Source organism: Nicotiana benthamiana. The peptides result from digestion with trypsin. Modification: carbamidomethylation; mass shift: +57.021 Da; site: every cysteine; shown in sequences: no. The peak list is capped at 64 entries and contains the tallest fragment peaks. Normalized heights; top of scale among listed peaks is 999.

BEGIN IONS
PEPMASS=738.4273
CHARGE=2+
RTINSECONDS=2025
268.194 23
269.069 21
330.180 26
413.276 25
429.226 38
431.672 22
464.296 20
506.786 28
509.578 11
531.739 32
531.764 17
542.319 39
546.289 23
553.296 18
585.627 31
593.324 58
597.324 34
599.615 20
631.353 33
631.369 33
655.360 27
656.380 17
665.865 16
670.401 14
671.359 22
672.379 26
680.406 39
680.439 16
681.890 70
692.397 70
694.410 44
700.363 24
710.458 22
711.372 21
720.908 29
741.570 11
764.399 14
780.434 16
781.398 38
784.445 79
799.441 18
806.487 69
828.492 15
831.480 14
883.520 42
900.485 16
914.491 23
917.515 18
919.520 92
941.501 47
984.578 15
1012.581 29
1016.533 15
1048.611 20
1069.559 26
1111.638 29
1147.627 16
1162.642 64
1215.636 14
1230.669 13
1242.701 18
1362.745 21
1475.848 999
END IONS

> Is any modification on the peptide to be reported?
The answer is no.

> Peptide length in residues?
Residues: 13.

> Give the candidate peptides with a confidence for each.
LTVDKNLVEVFAK, 99%

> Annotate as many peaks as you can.
429.226,b4
464.296,y4
506.786,b9 2+
593.324,y5
631.369,y11 2+
656.380,b12-H2O 2+
671.359,b6
681.890,y12 2+
692.397,y6
784.445,b7
883.520,b8
919.520,y8
1012.581,b9
1111.638,b10
1162.642,y10
1362.745,y12
1475.848,parent

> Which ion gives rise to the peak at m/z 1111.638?
The peak at m/z 1111.638 is assigned to b10, which represents the first 10 residues (LTVDKNLVEV), charge 1+.

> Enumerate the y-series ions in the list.
y4, y5, y6, y8, y10, y11 and y12.

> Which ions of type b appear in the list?
b4, b6, b7, b8, b9 and b10.

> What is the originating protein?
Plasma membrane ATPase (LOC104240200, A0A1U7Y217, Nicotiana sylvestris), residues 343 to 355 (other genes whose proteins hold it: 1).